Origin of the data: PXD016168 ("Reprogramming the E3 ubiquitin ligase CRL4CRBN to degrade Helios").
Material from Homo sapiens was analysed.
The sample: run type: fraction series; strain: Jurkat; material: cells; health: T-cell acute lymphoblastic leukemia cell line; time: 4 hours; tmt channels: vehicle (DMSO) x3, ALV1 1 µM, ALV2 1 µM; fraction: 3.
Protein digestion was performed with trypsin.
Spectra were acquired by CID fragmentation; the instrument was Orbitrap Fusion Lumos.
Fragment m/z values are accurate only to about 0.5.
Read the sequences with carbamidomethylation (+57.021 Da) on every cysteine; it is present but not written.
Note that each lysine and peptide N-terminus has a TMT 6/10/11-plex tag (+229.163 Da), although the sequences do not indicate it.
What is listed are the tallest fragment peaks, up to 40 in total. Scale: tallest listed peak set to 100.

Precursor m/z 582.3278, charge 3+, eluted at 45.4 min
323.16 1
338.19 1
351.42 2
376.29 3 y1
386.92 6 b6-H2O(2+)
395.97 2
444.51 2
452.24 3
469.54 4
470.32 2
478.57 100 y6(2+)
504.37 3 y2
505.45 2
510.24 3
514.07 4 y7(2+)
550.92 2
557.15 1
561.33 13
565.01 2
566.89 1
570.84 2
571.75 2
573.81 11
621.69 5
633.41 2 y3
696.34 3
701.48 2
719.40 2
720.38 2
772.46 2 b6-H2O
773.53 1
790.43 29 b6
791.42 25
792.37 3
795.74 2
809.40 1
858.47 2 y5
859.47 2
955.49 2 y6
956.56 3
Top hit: SM(ox)LAAAPPQEQK, probability 99%
Modifications: oxidation on M2; Calculated mass: 1743.9595 Da; Mass error: +1.2 ppm; Bonds covered: 6 of 11; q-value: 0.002; Species: Homo sapiens; Cleavage: one end was not made by the enzyme; Residues the ladder does not order: S1-A5, P8-Q9